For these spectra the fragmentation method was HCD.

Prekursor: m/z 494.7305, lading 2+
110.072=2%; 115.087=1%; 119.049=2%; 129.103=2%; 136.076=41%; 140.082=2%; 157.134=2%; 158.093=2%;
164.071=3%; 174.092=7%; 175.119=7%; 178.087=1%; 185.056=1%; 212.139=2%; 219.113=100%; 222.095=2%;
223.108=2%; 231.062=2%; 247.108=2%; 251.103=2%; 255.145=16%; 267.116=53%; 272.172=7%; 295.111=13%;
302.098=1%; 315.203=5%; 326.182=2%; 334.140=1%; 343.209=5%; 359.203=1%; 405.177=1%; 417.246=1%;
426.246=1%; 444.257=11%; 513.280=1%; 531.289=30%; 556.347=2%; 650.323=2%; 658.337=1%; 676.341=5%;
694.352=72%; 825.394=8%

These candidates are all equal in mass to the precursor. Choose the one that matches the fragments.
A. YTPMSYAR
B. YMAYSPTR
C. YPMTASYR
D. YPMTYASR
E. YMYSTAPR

The answer is E, YMYSTAPR.

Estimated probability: 0.99
Assignments:
m/z 175.119: y1
m/z 272.172: y2
m/z 343.209: y3
m/z 444.257: y4
m/z 531.289: y5
m/z 694.352: y6
m/z 825.394: y7
m/z 295.111: b2
m/z 158.093: y1-NH3
m/z 255.145: y2-NH3
m/z 326.182: y3-NH3
m/z 426.246: y4-H2O
m/z 513.280: y5-H2O
m/z 676.341: y6-H2O
m/z 267.116: a2
m/z 223.108: internal YS-CO
m/z 251.103: internal YS
m/z 136.076: imm Y